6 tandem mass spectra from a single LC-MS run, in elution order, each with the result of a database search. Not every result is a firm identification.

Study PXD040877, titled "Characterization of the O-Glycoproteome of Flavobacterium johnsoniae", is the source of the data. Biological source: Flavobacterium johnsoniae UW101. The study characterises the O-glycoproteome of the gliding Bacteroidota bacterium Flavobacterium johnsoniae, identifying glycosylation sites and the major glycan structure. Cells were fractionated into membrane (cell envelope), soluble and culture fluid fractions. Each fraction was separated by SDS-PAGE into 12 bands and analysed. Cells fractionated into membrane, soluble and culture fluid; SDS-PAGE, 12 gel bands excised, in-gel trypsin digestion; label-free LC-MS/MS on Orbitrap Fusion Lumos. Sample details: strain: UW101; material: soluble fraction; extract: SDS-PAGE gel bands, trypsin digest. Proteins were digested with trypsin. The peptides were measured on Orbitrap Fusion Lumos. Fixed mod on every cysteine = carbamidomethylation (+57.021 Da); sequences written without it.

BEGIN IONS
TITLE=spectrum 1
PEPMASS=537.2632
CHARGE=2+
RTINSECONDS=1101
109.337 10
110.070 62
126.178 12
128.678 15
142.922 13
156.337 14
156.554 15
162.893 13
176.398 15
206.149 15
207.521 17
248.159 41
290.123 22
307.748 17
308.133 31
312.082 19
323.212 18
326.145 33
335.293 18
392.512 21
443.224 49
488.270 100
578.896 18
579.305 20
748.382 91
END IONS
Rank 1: TSHPYPE(me)TK, fairly confident, 90%
Chemical formula: C48H72N12O16
Peak annotations:
  248.159 y2
  488.270 y4
  748.382 y6
  443.224 y7^2
  326.145 b3
  308.133 b3-H2O
  110.070 immonium H

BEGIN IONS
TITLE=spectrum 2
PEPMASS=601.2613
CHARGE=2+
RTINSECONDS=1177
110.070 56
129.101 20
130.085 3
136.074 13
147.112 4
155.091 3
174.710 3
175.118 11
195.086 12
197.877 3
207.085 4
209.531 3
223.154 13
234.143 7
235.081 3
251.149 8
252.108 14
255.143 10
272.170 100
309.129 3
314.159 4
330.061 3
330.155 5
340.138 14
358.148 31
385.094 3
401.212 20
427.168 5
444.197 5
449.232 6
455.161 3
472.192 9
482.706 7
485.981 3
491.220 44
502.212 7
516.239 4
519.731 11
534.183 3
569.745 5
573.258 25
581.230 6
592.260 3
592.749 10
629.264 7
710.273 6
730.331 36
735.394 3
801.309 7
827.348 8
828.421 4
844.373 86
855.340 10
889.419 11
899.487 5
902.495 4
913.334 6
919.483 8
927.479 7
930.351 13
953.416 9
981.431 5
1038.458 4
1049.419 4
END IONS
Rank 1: unassigned

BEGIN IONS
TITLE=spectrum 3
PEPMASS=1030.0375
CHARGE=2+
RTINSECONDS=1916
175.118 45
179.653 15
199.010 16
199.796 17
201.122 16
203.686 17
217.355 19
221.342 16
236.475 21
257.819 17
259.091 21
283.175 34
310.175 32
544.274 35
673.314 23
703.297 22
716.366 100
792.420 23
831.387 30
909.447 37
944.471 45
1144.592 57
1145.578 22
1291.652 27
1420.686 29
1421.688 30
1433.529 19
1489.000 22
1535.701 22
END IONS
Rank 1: KLPGKDEFTVIDLGN(deam)NAAR, tentative, 55% or KLPGKDEFTVIDLGNN(deam)AAR, doubtful, 25%
The doubt is over which residue is modified.
Peak annotations under the best match:
  175.118 y1
  716.366 y7
  831.387 y8
  944.471 y9
  1144.592 y11
  1291.652 y12
  1420.686 y13
  909.447 y17^2
  201.122 TV internal
  283.175 PGK internal
  1421.688 y13 13C

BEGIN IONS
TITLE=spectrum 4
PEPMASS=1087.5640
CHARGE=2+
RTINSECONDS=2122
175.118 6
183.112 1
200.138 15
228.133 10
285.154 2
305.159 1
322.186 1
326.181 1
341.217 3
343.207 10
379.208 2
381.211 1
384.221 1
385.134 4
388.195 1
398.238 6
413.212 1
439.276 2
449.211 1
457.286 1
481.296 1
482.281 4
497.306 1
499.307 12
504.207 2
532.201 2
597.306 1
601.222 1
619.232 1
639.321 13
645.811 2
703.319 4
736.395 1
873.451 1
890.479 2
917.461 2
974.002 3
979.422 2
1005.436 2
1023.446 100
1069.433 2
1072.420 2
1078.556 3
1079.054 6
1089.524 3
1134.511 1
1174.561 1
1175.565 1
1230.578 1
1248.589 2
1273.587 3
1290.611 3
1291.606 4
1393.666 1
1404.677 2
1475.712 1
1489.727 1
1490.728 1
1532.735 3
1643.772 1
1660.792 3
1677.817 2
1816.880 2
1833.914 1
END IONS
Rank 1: NIIGVQGALW(ox)SEYLDRPAR, tentative, 40%
Peak annotations:
  175.118 y1
  343.207 y3
  499.307 y4
  890.479 y7
  1677.817 y14
  1833.914 y16
  917.461 y16^2
  974.002 y17^2
  228.133 b2
  341.217 b3
  398.238 b4
  497.306 b5
  326.181 y3-NH3
  481.296 y4-H2O
  482.281 y4-NH3
  597.306 y5-NH3
  873.451 y7-NH3
  1089.524 y9-NH3
  1290.611 y10-H2O
  1291.606 y10-NH3
  645.811 y10-H2O^2
  1404.677 y11-NH3
  1475.712 y12-NH3
  1532.735 y13-NH3
  1660.792 y14-NH3
  1816.880 y16-NH3
  381.211 b4-NH3
  736.395 b8-NH3
  200.138 a2
  1078.556 precursor-H2O^2
  1079.054 precursor-NH3^2
  285.154 GVQ internal

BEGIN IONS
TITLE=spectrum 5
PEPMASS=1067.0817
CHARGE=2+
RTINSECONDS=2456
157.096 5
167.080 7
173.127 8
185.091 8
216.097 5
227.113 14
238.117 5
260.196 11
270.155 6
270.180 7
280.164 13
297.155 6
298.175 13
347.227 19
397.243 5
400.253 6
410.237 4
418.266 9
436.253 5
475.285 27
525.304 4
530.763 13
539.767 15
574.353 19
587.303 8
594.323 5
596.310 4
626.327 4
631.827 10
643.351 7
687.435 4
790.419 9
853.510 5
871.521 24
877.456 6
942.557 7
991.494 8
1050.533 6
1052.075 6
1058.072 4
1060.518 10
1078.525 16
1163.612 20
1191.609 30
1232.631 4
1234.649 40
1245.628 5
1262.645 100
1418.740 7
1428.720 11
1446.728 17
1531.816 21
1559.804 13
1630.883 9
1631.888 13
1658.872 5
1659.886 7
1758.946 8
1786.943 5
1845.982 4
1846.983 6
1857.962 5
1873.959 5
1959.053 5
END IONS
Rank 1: (+26)-SRPYLFSNSLAPSIVGASIK, doubtful, 30%
Peak annotations:
  260.196 y2
  347.227 y3
  418.266 y4
  475.285 y5
  574.353 y6
  687.435 y7
  871.521 y9
  942.557 y10
  270.155 b2
  643.351 b5
  790.419 b6
  877.456 b7
  991.494 b8
  1078.525 b9
  1191.609 b10
  596.310 b10^2
  1262.645 b11
  631.827 b11^2
  1446.728 b13
  1559.804 b14
  1658.872 b15
  1786.943 b17
  1873.959 b18
  400.253 y4-H2O
  853.510 y9-H2O
  1846.983 y18-NH3
  626.327 b5-NH3
  1060.518 b9-H2O
  587.303 b10-H2O^2
  1245.628 b11-NH3
  1428.720 b13-H2O
  1050.533 a9
  1163.612 a10
  1234.649 a11
  1418.740 a13
  1531.816 a14
  1630.883 a15
  1758.946 a17
  1845.982 a18
  1058.072 precursor-H2O^2
  157.096 VG internal
  167.080 PS-H2O internal
  185.091 PS internal
  216.097 GAS internal
  270.180 IVG internal
  280.164 PSI-H2O internal
  298.175 PSI internal
  397.243 PSIV internal
  525.304 PSIVGA internal
  1631.888 a15 13C
  1659.886 b15 13C

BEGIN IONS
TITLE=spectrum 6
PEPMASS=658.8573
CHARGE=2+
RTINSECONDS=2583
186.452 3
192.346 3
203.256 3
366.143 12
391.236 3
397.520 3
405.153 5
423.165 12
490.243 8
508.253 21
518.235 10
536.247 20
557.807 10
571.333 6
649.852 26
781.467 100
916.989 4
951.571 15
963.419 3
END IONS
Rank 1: YW(ox)GIPLPIWR, tentative, 40%
Peak annotations:
  571.333 y4
  781.467 y6
  391.236 y6^2
  951.571 y8
  366.143 b2
  423.165 b3
  536.247 b4
  405.153 b3-H2O
  518.235 b4-H2O
  508.253 a4
  649.852 precursor-H2O^2